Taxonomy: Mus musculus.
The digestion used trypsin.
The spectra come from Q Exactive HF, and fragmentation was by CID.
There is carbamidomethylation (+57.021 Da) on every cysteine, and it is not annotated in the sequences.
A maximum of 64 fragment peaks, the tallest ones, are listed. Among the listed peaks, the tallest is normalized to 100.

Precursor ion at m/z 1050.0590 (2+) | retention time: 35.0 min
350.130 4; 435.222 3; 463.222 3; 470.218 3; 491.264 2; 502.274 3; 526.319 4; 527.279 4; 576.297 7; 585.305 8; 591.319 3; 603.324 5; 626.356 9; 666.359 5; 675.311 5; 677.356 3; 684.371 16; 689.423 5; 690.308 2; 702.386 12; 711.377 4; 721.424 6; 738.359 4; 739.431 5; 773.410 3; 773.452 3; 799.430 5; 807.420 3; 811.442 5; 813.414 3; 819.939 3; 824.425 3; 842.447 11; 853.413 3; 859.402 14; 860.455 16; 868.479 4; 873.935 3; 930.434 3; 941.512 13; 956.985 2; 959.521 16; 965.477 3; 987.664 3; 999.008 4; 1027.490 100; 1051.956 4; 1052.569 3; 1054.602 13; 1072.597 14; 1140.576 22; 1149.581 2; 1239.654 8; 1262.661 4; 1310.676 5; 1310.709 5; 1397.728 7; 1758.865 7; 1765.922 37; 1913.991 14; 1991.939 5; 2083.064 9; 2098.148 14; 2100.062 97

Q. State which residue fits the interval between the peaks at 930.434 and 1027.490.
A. It works out to 97.056, which fits proline (P) (residue mass 97.053).

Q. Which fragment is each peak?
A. 675.31 y6, 859.40 y8, 930.43 y9, 1027.49 y10, 1140.58 y11, 1239.65 y12, 1310.68 y13, 1397.73 y14, 799.43 y16(2+), 1765.92 y18, 956.99 y19(2+), 502.27 b5, 603.32 b6, 702.39 b7, 860.46 b9, 959.52 b10, 1072.60 b11, 585.31 b6-H2O, 684.37 b7-H2O, 842.45 b9-H2O, 941.51 b10-H2O, 1054.60 b11-H2O

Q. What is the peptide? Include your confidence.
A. SVFPATVSAVLPAPSPCSSPK [secure, 99%]

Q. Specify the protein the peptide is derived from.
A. Serine/threonine-protein kinase D3 (Prkd3, Q8K1Y2), residues 13 to 33.

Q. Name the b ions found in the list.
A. b5, b6, b7, b9, b10 and b11.